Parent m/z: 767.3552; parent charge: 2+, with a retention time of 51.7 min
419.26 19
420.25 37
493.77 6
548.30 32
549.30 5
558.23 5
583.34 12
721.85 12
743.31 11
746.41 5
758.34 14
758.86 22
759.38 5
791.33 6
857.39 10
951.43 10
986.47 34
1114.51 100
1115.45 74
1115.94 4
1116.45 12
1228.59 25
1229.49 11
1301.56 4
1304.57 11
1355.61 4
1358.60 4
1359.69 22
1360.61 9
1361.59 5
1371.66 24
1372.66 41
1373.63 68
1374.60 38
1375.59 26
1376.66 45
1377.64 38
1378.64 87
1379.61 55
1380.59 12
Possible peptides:
  (tmtpro)-DYC(cam)NEEIMR, probability 0.99
Modified residues: a TMTpro tag on the N-terminus and carbamidomethylation on C3
Elemental formula: C57[13C]7H101N15[15N]2O22S2
Share of listed intensity explained: 37%
Bonds covered: 8 of 8
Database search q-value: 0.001
Neutral mass: 1532.696 Da
Peak identities: 1114.51 is y8, 420.25 is b1, 986.47 is b5, 548.30 is y4, 1228.59 is b7, 1359.69 is b8, 419.26 is y3, 758.34 is precursor-H2O++, 583.34 is b2, 1229.49 is b7 isotope, 743.31 is b3, 951.43 is y7, 857.39 is b4, 1360.61 is b8 isotope, 791.33 is y6, 549.30 is y4 isotope

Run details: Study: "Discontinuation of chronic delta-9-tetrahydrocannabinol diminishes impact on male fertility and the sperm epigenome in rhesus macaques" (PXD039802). The sample analysed here came from Macaca mulatta. Sample conditions: run type: fraction series; material: seminal fluid; mixed conditions: pre-THC, moderate THC, heavy THC and post-discontinuation samples plus pooled reference. Proteins were proteolysed with trypsin. These spectra were measured on Orbitrap Fusion. Fragment masses are of low resolution, good to about 0.5 m/z.